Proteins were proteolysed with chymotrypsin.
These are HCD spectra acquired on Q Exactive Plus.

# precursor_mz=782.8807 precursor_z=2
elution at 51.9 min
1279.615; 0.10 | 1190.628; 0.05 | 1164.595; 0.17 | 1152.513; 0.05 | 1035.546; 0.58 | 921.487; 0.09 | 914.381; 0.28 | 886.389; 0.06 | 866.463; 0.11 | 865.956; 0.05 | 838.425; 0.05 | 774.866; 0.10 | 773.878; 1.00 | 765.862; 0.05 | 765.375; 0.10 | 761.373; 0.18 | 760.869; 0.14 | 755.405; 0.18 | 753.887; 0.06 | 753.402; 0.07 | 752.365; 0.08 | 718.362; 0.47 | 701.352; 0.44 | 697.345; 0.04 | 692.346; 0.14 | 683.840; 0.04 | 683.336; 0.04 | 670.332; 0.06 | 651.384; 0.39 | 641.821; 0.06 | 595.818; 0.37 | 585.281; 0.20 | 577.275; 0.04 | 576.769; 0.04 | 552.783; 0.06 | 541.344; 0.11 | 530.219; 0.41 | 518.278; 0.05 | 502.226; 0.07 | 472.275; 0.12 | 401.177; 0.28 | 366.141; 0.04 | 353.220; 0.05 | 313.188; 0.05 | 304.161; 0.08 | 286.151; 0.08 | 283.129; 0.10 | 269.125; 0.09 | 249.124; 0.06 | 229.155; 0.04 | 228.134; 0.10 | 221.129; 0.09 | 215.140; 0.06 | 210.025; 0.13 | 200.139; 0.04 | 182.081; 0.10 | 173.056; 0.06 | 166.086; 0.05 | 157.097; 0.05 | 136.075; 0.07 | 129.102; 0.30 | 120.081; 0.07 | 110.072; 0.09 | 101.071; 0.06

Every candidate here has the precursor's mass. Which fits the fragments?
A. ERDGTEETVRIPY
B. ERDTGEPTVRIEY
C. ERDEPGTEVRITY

Option C. Matched b and y ions stand at 7 for A, 9 for B and 15 for C.

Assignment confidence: 99%
Fragment annotation:
  182.081 y1 +Y
  283.129 y2 +T
  651.384 y5 +VRI
  1035.546 y9
  518.278 y9^2
  1164.595 y10 +E
  1279.615 y11 +D
  718.362 y12^2 +R
  286.151 b2 +ER
  401.177 b3 +D
  530.219 b4 +E
  914.381 b8
  585.281 b10^2 +VR
  641.821 b11^2 +I
  692.346 b12^2 +T
  269.125 b2-NH3
  576.769 b10-NH3^2
  683.336 b12-H2O^2
  683.840 b12-NH3^2
  502.226 a4
  886.389 a8
  773.878 precursor-H2O^2
  215.140 int IT
  136.075 imm Y
  577.275 b10-NH3^2 isotope